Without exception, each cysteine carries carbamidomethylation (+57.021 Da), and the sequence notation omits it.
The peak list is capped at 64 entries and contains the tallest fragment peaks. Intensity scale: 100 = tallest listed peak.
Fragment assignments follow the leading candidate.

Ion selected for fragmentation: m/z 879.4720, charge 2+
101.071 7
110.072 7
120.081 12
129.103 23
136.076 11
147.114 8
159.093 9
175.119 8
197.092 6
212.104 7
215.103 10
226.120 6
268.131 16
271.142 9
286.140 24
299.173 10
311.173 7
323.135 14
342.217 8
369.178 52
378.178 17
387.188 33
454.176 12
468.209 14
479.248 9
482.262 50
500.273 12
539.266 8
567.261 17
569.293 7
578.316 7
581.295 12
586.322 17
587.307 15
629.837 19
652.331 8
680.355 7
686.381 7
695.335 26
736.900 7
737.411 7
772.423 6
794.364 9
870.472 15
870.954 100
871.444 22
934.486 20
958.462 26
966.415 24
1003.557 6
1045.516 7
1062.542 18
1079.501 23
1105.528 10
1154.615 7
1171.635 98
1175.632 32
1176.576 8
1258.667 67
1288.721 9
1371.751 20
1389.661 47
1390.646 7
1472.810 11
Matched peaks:
| m/z | ion |
|---|---|
| 870.954 | precursor-17(2+) |
| 1171.635 | y11 |
| 1258.667 | y12 |
| 369.178 | b4-18 |
| 482.262 | b5-18 |
| 387.188 | b4 |
| 286.140 | b3 |
| 129.103 | y1-18 |
| 1371.751 | y13 |
| 629.837 | y12(2+) |
| 586.322 | y11(2+) |
| 268.131 | b3-18 |
| 870.472 | precursor-18(2+) |
| 587.307 | b6 |
| 500.273 | b5 |
| 1472.810 | y14 |
| 215.103 | b2 |
| 147.114 | y1 |
| 686.381 | y13(2+) |
| 569.293 | b6-18 |
| 1154.615 | y11-17 |
| 736.900 | y14(2+) |
| 197.092 | b2-18 |
| 772.423 | y15(2+) |
Call: [Acetyl]-ATATLSPADADKLSNLK
Match confidence: 90%
PTMs: acetylation on the N-terminus
Monoisotopic mass: 1756.9207 Da
Mass error: +5.0 ppm
Explained intensity: 55%
Bonds covered: 6 of 16
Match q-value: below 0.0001
Probable co-eluting peptide: AAVGAPNVLGDCPFSQR [z=2] - y1 175.119, b4 299.173, y6 794.364, y8 966.415, y9 1079.501, y12 1389.661

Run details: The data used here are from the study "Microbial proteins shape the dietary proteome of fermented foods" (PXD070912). Metaproteomic survey of 17 fermented foods, each analysed in triplicate, to measure how much microbial protein contributes to the food proteome. This subset holds three tempeh runs. Sample details: material: tempeh; extract: SDS lysate, S-Trap tryptic peptides. The protease here was trypsin. Instrument: Orbitrap Exploris 480; fragmentation: HCD.